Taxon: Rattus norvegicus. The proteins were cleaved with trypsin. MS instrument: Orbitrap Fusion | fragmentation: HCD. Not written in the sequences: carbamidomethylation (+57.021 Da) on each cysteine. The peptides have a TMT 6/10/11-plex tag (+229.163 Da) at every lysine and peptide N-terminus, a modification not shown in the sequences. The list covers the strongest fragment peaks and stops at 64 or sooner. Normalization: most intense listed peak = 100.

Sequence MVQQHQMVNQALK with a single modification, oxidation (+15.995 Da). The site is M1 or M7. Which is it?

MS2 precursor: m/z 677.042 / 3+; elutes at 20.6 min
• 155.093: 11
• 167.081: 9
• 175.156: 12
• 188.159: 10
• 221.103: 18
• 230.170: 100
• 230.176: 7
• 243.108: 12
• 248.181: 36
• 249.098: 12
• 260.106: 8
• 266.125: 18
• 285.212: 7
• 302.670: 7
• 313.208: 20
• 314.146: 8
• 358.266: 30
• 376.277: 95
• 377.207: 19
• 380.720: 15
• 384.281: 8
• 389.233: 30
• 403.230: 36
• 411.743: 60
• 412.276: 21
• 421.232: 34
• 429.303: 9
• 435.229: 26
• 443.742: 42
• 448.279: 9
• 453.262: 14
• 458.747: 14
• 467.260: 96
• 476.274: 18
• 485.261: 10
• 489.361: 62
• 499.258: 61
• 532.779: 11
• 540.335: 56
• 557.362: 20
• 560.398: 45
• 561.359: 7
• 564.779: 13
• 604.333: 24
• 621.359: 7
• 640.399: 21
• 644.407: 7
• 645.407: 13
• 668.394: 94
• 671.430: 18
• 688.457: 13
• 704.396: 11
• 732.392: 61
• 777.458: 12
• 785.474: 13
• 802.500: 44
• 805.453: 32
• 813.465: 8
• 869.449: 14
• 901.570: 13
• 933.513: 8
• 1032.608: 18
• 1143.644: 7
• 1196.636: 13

Site = M1; peptide = M[Oxidation]VQQHQMVNQALK. The modification must be on M1, not on M7, to fit b5^2 at 435.229, b6^2 at 499.258 and b4 at 732.392.

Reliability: confident, 99%
Fragment ions: {"intact tag": 230.170, "y1": 376.277, "b4-64": 668.394, "y2": 489.361, "b6^2": 499.258, "b4": 732.392, "b3-64": 540.335, "y3": 560.398, "y5": 802.500, "b5-64": 805.453, "y1-18": 358.266, "b5^2": 435.229, "b3": 604.333, "b2-64": 412.276, "b1": 377.207, "y7": 1032.608, "b2": 476.274, "y4-17": 671.430, "b5": 869.449, "y4": 688.457, "y5-17": 785.474, "y6": 901.570, "b7^2": 564.779, "a4": 704.396, "a2": 448.279, "internal-NQA": 314.146, "b6-64": 933.513, "y8-17": 1143.644}